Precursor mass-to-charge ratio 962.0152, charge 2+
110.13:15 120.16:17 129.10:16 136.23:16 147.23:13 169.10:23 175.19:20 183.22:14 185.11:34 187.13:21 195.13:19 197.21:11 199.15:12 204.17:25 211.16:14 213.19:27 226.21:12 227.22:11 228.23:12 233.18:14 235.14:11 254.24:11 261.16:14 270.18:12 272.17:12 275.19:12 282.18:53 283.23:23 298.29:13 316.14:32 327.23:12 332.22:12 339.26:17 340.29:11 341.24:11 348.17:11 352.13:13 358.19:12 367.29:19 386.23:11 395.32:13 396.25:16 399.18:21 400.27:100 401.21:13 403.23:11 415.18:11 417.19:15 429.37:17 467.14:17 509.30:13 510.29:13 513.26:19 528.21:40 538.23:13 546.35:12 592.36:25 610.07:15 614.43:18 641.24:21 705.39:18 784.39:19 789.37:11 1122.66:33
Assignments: y1-H2O (129.10); y1 (147.23); a2 (185.11); y2-NH3 (187.13); b2-H2O (195.13); y2 (204.17); b2 (213.19); b3 (270.18); b4 (399.18); y4 (400.27); y4 iso1 (401.21); b5-H2O (510.29); y5 or y10++ (513.26); b5 (528.21); y6 (614.43); b6 (641.24); y8 (784.39); y11 (1122.66)
Plausible peptides:
* (ac)-AVGEELC(cam)PQLGLTIPVGK, very likely
Modified residues: acetylation on the N-terminus and carbamidomethylation on C7; Chemical formula: C85H143N21O27S; Monoisotopic mass: 1922.0183 Da; Error: -1.3 ppm; Cleavages seen: 11 of 17; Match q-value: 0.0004

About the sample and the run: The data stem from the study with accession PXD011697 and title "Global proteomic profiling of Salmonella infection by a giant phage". Recorded for this sample: organism: Salmonella enterica serovar Typhimurium; material: cells; medium: M9CA medium with glucose. Proteolytic enzyme: trypsin. Data acquired on Orbitrap Fusion Lumos. Fragments were measured at unit resolution, so match them within 0.5 m/z.